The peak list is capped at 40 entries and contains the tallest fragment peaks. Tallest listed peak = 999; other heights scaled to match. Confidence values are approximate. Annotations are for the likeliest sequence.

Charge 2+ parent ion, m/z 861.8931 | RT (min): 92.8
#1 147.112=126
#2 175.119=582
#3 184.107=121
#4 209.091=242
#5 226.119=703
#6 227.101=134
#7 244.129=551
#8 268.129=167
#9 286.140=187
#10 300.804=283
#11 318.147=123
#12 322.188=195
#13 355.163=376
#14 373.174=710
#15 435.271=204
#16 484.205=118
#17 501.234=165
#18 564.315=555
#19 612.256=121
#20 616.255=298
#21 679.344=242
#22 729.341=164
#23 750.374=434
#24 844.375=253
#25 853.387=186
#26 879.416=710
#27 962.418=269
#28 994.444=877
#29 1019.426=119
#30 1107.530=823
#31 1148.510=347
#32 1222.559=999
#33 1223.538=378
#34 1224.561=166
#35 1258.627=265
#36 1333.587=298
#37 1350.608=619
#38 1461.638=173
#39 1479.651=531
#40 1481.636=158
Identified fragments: y1 (175.119); y2 (322.188); y3 (435.271); y4 (564.315); y5 (679.344); y6 (750.374); y7 (879.416); y8 (994.444); y9 (1107.530); y10 (1222.559); y11 (1350.608); y12 (1479.651); b2 (244.129); b3 (373.174); b4 (501.234); b5 (616.255); b6 (729.341); b7 (844.375); y11-NH3 (1333.587); y12-H2O (1461.638); b2-H2O (226.119); b2-NH3 (227.101); b3-H2O (355.163); b4-NH3 (484.205); precursor-NH3++ (853.387)
Putative peptide: DKEQDLDEADELFR
Probability: 99%
Mods: none
Molecular formula: C72H111N19O30
Precursor mass error: -1.6 ppm
Bonds covered: 12 of 13
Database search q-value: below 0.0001
Residues the ladder does not order: D1-K2

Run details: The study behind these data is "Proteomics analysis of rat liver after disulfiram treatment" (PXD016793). The sample derives from Rattus norvegicus. Sample details: strain: Sprague-Dawley; material: liver; treatment: none (standard diet alone); dose: 0 mg/kg body weight; medium: standard diet; time: 12 weeks. Digestion enzyme: trypsin. Precursors were fragmented using HCD; instrument: Q Exactive.